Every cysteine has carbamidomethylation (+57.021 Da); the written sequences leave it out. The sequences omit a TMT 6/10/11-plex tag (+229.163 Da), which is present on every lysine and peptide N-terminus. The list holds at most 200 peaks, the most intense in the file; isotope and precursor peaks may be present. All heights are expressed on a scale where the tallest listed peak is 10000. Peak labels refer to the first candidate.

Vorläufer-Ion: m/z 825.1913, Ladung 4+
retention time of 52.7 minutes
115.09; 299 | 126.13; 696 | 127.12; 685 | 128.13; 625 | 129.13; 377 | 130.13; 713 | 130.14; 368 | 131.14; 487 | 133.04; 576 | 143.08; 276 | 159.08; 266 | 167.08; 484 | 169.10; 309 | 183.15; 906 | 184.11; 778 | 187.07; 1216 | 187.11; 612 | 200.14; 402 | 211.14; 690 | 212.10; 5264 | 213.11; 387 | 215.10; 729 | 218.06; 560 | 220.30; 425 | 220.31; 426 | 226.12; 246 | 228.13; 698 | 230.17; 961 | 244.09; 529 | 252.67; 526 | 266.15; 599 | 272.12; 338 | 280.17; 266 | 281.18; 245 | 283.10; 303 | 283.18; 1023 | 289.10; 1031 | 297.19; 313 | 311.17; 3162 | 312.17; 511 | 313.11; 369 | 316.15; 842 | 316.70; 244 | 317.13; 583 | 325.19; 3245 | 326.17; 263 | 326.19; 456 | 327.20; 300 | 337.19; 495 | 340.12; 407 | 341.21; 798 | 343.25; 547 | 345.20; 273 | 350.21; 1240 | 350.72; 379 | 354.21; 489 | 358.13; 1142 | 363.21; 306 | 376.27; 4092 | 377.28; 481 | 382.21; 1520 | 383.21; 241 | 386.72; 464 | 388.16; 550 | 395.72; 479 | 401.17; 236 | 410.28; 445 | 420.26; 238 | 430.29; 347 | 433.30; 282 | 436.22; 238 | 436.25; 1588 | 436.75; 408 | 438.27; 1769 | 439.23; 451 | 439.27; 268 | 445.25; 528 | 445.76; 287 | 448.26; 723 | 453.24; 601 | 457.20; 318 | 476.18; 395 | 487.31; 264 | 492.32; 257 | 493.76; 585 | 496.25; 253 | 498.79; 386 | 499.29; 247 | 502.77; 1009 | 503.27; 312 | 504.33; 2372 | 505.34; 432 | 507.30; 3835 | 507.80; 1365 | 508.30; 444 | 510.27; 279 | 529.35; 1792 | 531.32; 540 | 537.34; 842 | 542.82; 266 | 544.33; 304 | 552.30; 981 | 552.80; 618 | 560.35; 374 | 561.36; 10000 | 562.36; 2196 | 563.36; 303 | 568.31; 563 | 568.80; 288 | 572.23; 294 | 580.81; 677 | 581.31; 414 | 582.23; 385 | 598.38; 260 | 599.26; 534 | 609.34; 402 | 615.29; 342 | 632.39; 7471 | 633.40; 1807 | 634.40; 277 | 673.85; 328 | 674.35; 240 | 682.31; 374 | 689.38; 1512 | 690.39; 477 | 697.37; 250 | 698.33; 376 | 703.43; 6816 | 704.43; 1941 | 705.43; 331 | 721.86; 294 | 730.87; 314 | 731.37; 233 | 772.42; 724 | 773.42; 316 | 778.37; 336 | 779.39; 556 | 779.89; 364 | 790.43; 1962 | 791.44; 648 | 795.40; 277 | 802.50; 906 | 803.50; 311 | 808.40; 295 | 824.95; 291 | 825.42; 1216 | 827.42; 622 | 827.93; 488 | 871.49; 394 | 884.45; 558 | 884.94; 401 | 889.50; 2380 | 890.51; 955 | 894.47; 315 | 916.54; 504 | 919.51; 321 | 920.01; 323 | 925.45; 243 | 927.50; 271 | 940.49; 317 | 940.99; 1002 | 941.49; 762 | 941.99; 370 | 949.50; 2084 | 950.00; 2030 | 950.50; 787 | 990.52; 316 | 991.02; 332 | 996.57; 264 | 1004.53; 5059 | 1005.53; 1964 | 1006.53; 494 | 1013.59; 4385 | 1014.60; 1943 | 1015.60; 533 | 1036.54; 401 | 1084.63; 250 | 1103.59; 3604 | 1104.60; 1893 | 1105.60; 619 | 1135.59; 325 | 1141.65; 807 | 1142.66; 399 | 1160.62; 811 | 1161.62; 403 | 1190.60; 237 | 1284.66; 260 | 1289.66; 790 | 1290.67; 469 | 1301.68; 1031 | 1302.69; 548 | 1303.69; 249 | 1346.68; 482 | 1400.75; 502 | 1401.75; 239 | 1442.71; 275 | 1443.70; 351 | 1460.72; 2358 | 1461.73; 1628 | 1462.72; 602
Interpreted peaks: 561.36 y3 | 632.39 y4 | 703.43 y5 | 212.10 int(NP) | 1004.53 b7 | 1013.59 y8 | 376.27 y1 | 507.30 y8^2 | 1103.59 b8 | 325.19 int(NPL) | 311.17 int(PNV) | 889.50 b6 | 504.33 y2 | 1460.72 b12 | 562.36 y3 iso1 | 1005.53 b7 iso1 | 790.43 b5 | 1014.60 y8 iso1 | 704.43 y5 iso1 | 1104.60 b8 iso1 | 633.40 y4 iso1 | 529.35 b3 | 438.27 int(PLNI) | 1461.73 b12 iso1 | 382.21 int(GNPL) | 689.38 b4 | 507.80 y8^2 iso1 | 187.07 int(GE) | 358.13 int(GEGN) | 289.10 int(CGA) | 1301.68 y11 | 230.17 cleaved tag | 890.51 b6 iso1 | 802.50 y6 | 183.15 int(PL-CO) | 537.34 int(PLNIV) | 316.15 int(TVD) | 1160.62 b9 | 1141.65 y10 | 1289.66 b10 | 184.11 int(NP-CO) | 215.10 int(VD) | 772.42 b5-H2O | 130.13 reporter | 228.13 int(LN) | 126.13 reporter | 211.14 int(PL) | 127.12 reporter | 791.44 b5 iso1 | 128.13 reporter | 1105.60 b8 iso2 | 187.11 int(SV) | 1462.72 b12 iso2 | 453.24 int(PNVAA) | 317.13 int(VCG) | 133.04 imm. C(cam) | 218.06 int(CG) | 388.16 int(VCGA) | 1302.69 y11 iso1 | 343.25 b1 | 1015.60 y8 iso2 | 244.09 int(GEG) | 252.67 y2^2 | 312.17 int(PNV) iso1 | 916.54 y7 | 1400.75 y12 | 1006.53 b7 iso2 | 131.14 reporter | 1346.68 b11 | 377.28 y1 iso1 | 690.39 b4 iso1 | 1290.67 b10 iso1 | 326.19 int(NPL) iso1 | 439.23 int(NPLN) | 508.30 y8^2 iso2 | 505.34 y2 iso1 | 1161.62 b9 iso1 | 200.14 int(LN-CO) | 1142.66 y10 iso1 | 476.18 int(CTVD) | 871.49 b6-H2O | 213.11 int(NP) iso1 | 498.79 y8-NH3^2 | 129.13 reporter | 130.14 reporter | 1443.70 b12-NH3 | 430.29 b2 | 272.12 int(DVG) | 705.43 y5 iso2 | 920.01 y16^2 iso1 | 919.51 y16^2 | 773.42 b5-H2O iso1 | 803.50 y6 iso1 | 169.10 int(AP) | 544.33 y3-NH3 | 563.36 y3 iso2 | 327.20 int(NIV) | 115.09 int(AA-CO) | 510.27 int(PNVAAG) | 634.40 y4 iso2 | 143.08 int(AA) | 1442.71 b12-H2O | 439.27 int(PLNI) iso1 | 159.08 int(GE-CO) | 542.82 y9^2 | 487.31 y2-NH3 | 996.57 y8-NH3 | 1284.66 y11-NH3 | 697.37 int(PLNIVC) | 1084.63 y9 | 1303.69 y11 iso2 | 499.29 y8-NH3^2 iso1 | 226.12 int(GAP) | 281.18 y3^2 | 316.70 y4^2 | 383.21 int(GNPL) iso1 | 1401.75 y12 iso1 | 401.17 int(DVGE)
Possible sequences:
1. LSVCTVDVGEGNPLNIVCGAPNVAAGQK | 0.99
PTMs: only the fixed ones | Theoretical neutral mass: 3296.7263 Da | Error: +3.0 ppm | Matched intensity: 76% | Bond coverage: 24 of 27 | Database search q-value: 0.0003 | Protein: Phenylalanine--tRNA ligase beta subunit (pheT, A0ABX6NKZ4) | Protein positions: 62-89 | Species: Oceanidesulfovibrio marinus

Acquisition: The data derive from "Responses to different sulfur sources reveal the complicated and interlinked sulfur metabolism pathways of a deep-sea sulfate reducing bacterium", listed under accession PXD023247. Source organism: Oceanidesulfovibrio marinus. Sample details: run type: fraction series; strain: CS1; material: cells. The peptides result from digestion with trypsin. Fragmentation was carried out by HCD, with Q Exactive Plus as the instrument.